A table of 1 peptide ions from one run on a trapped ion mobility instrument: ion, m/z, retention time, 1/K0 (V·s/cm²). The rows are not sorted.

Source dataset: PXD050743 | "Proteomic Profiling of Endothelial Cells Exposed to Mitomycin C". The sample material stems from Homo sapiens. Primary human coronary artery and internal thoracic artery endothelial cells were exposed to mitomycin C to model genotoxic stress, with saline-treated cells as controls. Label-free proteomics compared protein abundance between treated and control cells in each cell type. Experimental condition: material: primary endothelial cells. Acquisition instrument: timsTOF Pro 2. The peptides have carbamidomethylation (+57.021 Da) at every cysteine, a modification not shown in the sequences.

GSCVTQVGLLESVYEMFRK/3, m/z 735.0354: 61.0 min, 1/K0 0.971